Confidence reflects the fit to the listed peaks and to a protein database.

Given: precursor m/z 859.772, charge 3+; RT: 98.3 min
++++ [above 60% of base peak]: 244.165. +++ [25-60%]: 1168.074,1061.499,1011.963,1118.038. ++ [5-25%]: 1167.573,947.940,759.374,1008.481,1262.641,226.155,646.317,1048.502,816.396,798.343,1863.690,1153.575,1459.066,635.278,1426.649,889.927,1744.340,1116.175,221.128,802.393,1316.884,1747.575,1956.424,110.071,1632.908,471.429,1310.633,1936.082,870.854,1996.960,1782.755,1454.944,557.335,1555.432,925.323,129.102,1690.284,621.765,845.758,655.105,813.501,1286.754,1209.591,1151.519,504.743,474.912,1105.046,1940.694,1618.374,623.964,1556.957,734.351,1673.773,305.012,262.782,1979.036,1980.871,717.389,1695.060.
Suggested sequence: TFDDRYPIVTTHANFDEVLVPK (fairly confident)
Modifications: none; Chemical formula: C118H177N29O36; Calculated monoisotopic mass: 2576.2911 Da; Intensity explained: 49%; Backbone bonds with an ion: 10 of 21; Protein: phenylalanine--tRNA ligase (CHLRE_02g079600v5, A0A2K3E0H7); Residues: 123-144; Precursor neutral mass: 2576.294 Da; Residues whose order the peaks leave open: T1-R5, P7-I8, V9-A13, D16-E17, P21-K22
Matched peaks: 244.17 [y2+]; 1168.07 [b20++ 13C]; 1061.50 [b18++]; 1011.96 [b17++]; 1118.04 [b19++]; 1167.57 [b20++]; 759.37 [b13++]; 1008.48 [b8+]; 226.16 [y2-H2O+]; 646.32 [b11-H2O++]; 816.40 [b14++]; 798.34 [b6+]; 635.28 [b5+]; 889.93 [b15++]; 221.13 [a2+]; 110.07 [H immonium]; 129.10 [y1-H2O+]; 504.74 [b8++]

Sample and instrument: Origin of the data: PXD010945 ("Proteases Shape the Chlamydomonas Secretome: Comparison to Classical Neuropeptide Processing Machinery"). Derived from Chlamydomonas reinhardtii. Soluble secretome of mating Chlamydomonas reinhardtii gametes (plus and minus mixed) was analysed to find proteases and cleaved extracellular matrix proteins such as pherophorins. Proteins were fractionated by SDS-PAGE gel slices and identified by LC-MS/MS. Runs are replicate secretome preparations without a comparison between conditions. Experimental condition: material: soluble secretome of mating gametes; extract: SDS-PAGE gel slice, tryptic digest. The protease here was trypsin. The instrument used was Orbitrap Fusion.